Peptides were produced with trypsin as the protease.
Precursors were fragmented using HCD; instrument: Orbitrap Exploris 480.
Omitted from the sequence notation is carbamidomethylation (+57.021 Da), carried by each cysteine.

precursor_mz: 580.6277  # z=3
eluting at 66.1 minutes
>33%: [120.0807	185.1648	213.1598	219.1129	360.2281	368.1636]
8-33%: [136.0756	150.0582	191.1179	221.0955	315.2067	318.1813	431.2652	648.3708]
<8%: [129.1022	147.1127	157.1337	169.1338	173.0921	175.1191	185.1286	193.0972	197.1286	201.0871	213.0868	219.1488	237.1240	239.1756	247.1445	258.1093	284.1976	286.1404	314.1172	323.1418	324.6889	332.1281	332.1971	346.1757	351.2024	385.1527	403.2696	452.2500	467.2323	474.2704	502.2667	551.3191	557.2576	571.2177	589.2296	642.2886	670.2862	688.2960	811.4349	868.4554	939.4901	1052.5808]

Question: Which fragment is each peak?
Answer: y1 +K 147.1127; y3 +GF 351.2024; y4 +T 452.2500; y5 +V 551.3191; y6 +P 648.3708; y6²⁺ 324.6889; y7 +Y 811.4349; y8 +G 868.4554; y9 +A 939.4901; y10 +L 1052.5808; b2 +EA 201.0871; b3 +M 332.1281; b6 +AEG 589.2296; b7 +V 688.2960; y1-H2O 129.1022; b3-H2O 314.1172; b4-H2O 385.1527; b6-H2O 571.2177; b7-H2O 670.2862; a2 173.0921; int(AEG) 258.1093; int(VLA) 284.1976; int(EGV) 286.1404; int(PVTGF) 502.2667; imm. F 120.0807; imm. Y 136.0756

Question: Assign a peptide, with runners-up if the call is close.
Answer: {"EAMAEGVLAGYPVTGFK": 0.99}

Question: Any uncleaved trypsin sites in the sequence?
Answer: No missed cleavages.

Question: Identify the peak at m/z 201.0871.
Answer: Ion b2 is the peak at m/z 201.0871: the first 2 residues (EA), charge 1+.

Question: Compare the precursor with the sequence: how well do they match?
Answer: The calculated m/z equals 580.6273; accordingly, the error equals +0.7 ppm.